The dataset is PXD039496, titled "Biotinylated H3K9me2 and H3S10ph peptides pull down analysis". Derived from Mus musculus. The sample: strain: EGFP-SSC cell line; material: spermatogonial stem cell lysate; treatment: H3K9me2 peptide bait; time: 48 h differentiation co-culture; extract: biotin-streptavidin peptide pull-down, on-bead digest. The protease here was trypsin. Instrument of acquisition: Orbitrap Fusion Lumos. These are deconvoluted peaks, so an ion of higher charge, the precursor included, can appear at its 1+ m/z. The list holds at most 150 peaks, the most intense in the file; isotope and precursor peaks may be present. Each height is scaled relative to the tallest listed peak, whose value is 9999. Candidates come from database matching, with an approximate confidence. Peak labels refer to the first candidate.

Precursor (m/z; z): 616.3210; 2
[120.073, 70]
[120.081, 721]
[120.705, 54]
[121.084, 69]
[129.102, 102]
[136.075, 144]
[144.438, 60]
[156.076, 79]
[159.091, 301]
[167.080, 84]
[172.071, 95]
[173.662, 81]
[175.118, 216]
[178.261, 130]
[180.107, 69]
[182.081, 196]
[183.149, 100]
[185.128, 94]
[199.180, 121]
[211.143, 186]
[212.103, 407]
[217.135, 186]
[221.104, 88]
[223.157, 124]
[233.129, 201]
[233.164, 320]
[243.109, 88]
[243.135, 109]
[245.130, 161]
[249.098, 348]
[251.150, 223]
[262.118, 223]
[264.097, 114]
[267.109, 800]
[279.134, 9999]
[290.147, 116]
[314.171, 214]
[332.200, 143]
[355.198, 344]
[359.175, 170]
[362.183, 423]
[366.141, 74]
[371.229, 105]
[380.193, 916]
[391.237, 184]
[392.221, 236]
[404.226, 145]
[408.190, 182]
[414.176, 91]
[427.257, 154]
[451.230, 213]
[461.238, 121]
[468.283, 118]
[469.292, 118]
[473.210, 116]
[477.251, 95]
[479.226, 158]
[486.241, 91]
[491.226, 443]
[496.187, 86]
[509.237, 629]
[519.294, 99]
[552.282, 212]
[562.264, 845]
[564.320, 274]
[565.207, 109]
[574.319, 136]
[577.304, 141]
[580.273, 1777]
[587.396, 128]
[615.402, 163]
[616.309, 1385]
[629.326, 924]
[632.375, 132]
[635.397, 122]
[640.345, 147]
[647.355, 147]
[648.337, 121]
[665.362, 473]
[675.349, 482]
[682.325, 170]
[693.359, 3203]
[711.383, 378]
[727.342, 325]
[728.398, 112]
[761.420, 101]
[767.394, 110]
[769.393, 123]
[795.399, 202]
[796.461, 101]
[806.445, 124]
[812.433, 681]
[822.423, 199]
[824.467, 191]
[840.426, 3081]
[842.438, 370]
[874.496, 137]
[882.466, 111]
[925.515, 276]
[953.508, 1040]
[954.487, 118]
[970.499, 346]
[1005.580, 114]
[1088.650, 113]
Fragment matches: y1 182.081; y2 279.134; y3 392.221; b2 267.109; b3 380.193; b4 509.237; b5 580.273; b6 693.359; b7 840.426; b8 953.508; b2-H2O 249.098; b3-H2O 362.183; b4-H2O 491.226; b5-H2O 562.264; b6-H2O 675.349; b7-H2O 822.423; a5 552.282; a6 665.362; a7 812.433; a8 925.515; internal LP-CO 183.149; internal AL 185.128; internal LP 211.143; internal HL-CO 223.157; internal LE 243.135; internal HL 251.150; internal LEA 314.171; internal ALF 332.200; internal LEAL 427.257; internal HLEA 451.230; internal EALF 461.238; immonium F 120.081; immonium Y 136.075; immonium F+i 121.084
Best hit: EHLEALFLPY - 0.99
Modified residues: none | Elemental formula: C60H86N12O16 | Monoisotopic mass: 1230.6285 Da | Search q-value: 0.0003 | From protein: RNA cytidine acetyltransferase (Nat10, Q8K224) | Neutral mass: 1230.627 Da | Order taken from the database: E1-H2